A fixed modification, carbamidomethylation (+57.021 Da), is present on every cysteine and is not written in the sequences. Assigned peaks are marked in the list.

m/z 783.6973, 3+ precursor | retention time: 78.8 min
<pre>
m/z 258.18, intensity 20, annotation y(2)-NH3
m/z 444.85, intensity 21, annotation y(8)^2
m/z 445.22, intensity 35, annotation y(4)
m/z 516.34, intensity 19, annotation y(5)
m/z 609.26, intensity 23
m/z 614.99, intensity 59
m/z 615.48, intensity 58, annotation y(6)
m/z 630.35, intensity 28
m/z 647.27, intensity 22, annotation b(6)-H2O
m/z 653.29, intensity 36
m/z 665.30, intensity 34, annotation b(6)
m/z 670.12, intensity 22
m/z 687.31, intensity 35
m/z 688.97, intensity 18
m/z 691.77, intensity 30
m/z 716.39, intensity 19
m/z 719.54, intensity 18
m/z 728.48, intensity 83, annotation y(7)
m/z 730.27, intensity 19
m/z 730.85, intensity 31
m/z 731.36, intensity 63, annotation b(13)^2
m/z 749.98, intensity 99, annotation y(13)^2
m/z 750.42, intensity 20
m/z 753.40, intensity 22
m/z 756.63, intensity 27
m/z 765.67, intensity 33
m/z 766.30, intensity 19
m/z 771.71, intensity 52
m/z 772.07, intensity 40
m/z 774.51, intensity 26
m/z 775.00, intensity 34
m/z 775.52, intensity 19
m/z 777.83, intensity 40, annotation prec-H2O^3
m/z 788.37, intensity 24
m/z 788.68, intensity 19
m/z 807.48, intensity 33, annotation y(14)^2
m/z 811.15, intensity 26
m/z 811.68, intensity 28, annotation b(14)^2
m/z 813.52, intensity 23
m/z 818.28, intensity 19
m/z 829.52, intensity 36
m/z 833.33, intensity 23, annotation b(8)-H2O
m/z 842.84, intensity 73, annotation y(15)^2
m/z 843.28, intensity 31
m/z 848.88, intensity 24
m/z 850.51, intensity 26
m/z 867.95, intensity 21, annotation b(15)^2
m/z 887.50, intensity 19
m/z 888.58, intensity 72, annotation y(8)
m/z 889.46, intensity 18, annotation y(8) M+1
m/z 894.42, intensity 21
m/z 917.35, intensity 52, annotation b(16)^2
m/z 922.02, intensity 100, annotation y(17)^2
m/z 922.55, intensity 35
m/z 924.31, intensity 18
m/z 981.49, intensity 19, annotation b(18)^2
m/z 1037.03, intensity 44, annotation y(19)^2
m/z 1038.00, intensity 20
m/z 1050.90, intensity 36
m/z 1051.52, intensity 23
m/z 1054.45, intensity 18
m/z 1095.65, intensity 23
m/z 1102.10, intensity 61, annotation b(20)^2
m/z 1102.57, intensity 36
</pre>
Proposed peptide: [Formyl]-TFDDGTADRPYGHCIVAGIQK (0.70) or none of these (0.30)
Observed mass: 2348.070 Da

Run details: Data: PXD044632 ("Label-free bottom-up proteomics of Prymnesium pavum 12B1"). The analysed material came from Prymnesium parvum. Conditions of this sample: strain: 12B1; material: lyophilized cell pellet; extract: tryptic peptides (urea/SDS lysate). The peptides result from digestion with trypsin. How were the spectra acquired? On Orbitrap Fusion, using CID. Fragment tolerance: 0.5 m/z.